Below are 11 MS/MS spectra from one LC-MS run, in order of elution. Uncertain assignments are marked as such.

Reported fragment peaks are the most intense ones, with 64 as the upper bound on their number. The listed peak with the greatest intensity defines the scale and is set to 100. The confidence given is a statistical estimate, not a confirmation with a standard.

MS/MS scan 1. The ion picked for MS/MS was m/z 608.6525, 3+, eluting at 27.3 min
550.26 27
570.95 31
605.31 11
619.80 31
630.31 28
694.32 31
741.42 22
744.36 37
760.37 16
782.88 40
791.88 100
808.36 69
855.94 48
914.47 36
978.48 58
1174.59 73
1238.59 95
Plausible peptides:
  IKTDKP[Oxidation]FGINGSM[Oxidation]DLR - 40%
Ion assignments: y4 = 550.26; y15+++ = 570.95; y11++ = 619.80; y6 = 694.32; y7-CH4SO = 744.36; b14-NH3++ = 760.37; y14-H2O++ = 782.88; y14++ = 791.88; y7 = 808.36; y15++ = 855.94; y9-CH4SO = 914.47; y9 = 978.48; y11-CH4SO = 1174.59; y11 = 1238.59

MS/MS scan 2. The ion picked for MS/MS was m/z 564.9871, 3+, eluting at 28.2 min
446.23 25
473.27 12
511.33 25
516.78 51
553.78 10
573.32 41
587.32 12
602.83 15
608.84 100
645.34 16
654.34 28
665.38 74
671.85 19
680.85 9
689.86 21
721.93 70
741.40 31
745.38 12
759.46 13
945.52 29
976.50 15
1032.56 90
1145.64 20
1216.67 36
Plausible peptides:
  SYLIAISGEKK[Carbamidomethyl]PAMK - 35%
  SYLIAISGEK[Carbamidomethyl]KPAMK - 35%
These differ only in where the modification sits.
Ion assignments (best match): y8++ = 473.27; y9++ = 516.78; y10++ = 573.32; y11++ = 608.84; y12++ = 665.38; y13++ = 721.93; y6 = 759.46; y8 = 945.52; y9 = 1032.56; y10 = 1145.64; y11 = 1216.67

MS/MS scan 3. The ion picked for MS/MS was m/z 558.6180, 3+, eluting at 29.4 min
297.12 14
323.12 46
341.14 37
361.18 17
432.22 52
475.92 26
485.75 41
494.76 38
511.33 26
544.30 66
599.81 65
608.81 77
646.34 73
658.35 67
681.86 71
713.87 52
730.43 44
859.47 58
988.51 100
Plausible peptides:
  ETQVEVEEK[Carbamidomethyl]LAEGR - 70%
Ion assignments: y3 = 361.18; y4 = 432.22; y8-H2O++ = 485.75; y8++ = 494.76; y9++ = 544.30; y10-H2O++ = 599.81; y10++ = 608.81; y11++ = 658.35; y12-NH3++ = 713.87; y6 = 730.43; y7 = 859.47; y8 = 988.51

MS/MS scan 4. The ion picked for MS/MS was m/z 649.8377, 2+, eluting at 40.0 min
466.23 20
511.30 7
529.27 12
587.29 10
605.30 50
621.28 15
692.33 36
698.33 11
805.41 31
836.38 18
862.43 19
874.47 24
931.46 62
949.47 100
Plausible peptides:
  VDDKYAIGSLAF - 90%
Precursor error: +4.2 ppm; Protein: Protein CURVATURE THYLAKOID 1B, chloroplastic (CURT1B, Q8LCA1); Peptide ends: one end was not made by the enzyme; Order not shown by the fragments: V1-Y5, L10-F12
Ion assignments: b9-H2O++ = 466.23; b5 = 621.28; b6 = 692.33; b7 = 805.41; b8 = 862.43; b9-H2O = 931.46; b9 = 949.47

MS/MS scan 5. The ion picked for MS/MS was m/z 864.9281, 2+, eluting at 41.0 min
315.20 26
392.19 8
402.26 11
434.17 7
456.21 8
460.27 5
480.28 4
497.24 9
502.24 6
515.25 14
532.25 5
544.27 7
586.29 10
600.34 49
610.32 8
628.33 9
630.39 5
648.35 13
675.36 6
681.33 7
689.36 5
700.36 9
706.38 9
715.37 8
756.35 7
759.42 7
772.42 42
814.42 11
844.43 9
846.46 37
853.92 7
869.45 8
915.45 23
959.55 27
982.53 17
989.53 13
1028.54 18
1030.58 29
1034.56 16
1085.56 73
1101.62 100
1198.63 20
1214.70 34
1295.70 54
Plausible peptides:
  NGFDPLGLAEDPENLK - 90%
Precursor error: +2.9 ppm; Protein: Chlorophyll a-b binding protein 4, chloroplastic (LHCA4, P27521); Peptide ends: one end was not made by the enzyme; Order not shown by the fragments: N1-D4, P12-K16
Ion assignments: b4 = 434.17; y5 = 600.34; y12++ = 648.35; y6 = 715.37; b8 = 814.42; y7 = 844.43; y8 = 915.45; y9 = 1028.54; y10 = 1085.56; y11 = 1198.63; y12 = 1295.70

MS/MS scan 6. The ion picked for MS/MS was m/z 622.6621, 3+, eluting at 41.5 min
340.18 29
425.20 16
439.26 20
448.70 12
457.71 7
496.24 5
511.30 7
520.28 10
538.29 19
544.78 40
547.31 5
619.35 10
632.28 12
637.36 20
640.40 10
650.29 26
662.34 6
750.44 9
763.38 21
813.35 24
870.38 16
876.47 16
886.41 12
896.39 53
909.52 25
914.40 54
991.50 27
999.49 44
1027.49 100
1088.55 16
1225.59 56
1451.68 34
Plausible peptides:
  RENYSYTLPTPELVLA - 90%
Precursor error: +4.0 ppm; Peptide ends: one end was not made by the enzyme; Order not shown by the fragments: R1-S5, P9-T10, P11-E12, L13-A16
Ion assignments: internal PTPE = 425.20; internal PELV = 439.26; b7-H2O++ = 448.70; b7++ = 457.71; internal PTPEL = 538.29; b5-H2O = 632.28; internal PTPELV = 637.36; b5 = 650.29; b6 = 813.35; a7 = 886.41; b7-H2O = 896.39; b7 = 914.40; a8 = 999.49; b8 = 1027.49; b10 = 1225.59; b12 = 1451.68

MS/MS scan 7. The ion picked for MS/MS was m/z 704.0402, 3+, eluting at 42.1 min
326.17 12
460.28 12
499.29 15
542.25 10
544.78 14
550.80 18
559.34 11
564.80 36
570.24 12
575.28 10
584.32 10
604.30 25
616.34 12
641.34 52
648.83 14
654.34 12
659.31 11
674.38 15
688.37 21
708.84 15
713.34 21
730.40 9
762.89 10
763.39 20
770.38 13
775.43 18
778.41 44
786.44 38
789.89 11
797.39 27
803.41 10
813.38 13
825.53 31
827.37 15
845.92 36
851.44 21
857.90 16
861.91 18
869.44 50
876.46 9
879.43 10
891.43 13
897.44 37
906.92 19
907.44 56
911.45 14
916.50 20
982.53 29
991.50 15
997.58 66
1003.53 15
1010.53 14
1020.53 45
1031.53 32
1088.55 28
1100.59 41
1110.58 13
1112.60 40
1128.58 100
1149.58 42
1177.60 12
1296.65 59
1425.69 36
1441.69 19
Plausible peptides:
  KFETLSYLPDLT[Formyl]DVELAK - 85%
Precursor error: +5.0 ppm; Order not shown by the fragments: F2-Y7, D13-V14, E15-K18
Ion assignments: internal LPD = 326.17; y4 = 460.28; y10++ = 564.80; internal PDLT[Formyl]D = 570.24; b11++ = 654.34; y6 = 674.38; b6-H2O = 688.37; y7 = 803.41; b7-H2O = 851.44; b7 = 869.44; y8 = 916.50; b8 = 982.53; y17++ = 991.50; y9 = 1031.53; y10-H2O = 1110.58; y10 = 1128.58

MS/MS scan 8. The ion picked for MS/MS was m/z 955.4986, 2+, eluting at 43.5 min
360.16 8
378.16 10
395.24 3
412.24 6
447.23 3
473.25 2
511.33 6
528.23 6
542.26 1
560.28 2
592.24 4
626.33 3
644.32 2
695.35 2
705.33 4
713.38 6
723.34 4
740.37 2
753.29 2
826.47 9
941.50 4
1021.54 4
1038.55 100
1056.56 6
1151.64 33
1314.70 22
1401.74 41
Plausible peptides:
  GPTRPSFEALVISHQDR - 60%
Ion assignments: b4 = 412.24; y9-NH3 = 1021.54; b10-H2O = 1038.55; b10 = 1056.56; y11 = 1314.70; y12 = 1401.74

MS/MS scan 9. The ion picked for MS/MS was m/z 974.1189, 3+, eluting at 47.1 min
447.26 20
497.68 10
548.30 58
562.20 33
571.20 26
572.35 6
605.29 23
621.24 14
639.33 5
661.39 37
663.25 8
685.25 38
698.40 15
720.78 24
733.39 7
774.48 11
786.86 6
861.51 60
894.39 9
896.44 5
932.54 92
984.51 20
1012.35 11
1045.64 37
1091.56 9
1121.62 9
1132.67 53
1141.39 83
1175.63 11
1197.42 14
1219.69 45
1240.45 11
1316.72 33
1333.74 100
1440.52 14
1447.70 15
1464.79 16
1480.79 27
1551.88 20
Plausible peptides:
  LSTSPEENTEVEAFNSSLASLITSVNK and an iron(III) ion in place of three protons (+52.911 Da), position not fixed by the fragments - 90%
Ion assignments: y4 = 447.26; y5 = 548.30; y6 = 661.39; y7 = 774.48; y8 = 861.51; y9 = 932.54; b9 = 1012.35; y10 = 1045.64; y11 = 1132.67; b10 = 1141.39; y12 = 1219.69; b11 = 1240.45; y13-NH3 = 1316.72; y13 = 1333.74; b13 = 1440.52; y14 = 1480.79; y15 = 1551.88

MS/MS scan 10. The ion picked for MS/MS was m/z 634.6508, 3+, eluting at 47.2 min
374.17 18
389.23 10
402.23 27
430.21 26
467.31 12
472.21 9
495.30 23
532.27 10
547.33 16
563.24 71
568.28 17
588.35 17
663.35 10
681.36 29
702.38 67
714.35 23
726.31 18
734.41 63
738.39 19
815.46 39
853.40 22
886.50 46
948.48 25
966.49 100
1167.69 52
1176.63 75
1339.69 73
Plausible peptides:
  IGGGPLGEGLDPLYPGGAFD - 90%
Precursor error: +5.2 ppm; Peptide ends: one end was not made by the enzyme; Order not shown by the fragments: I1-L6, G7-E8, G9-D11, P12-L13, P15-D20
Ion assignments: internal PGGAF = 430.21; b6 = 495.30; b8-H2O = 663.35; b8 = 681.36; y7 = 726.31; b11-H2O = 948.48; b11 = 966.49; b13 = 1176.63; b14 = 1339.69

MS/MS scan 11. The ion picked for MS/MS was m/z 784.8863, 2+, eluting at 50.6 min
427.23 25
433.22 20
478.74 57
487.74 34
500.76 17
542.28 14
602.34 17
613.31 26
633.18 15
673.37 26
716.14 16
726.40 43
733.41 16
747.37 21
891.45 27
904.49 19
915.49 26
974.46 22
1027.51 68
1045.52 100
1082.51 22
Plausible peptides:
  LANQWLTM[Oxidation]ALMGGF - 60%
Ion assignments: b4 = 427.23; internal LTM[Oxidation]A = 433.22; b5 = 613.31; b6 = 726.40; b8 = 974.46; b9-H2O = 1027.51; b9 = 1045.52

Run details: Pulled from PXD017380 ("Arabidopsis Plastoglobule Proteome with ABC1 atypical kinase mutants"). The analysed material came from Arabidopsis thaliana. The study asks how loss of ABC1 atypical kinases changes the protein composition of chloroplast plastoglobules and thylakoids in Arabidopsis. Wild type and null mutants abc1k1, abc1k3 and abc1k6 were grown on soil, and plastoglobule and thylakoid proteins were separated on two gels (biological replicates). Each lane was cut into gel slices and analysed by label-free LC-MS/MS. Proteins were proteolysed with trypsin. These spectra were measured on Q Exactive.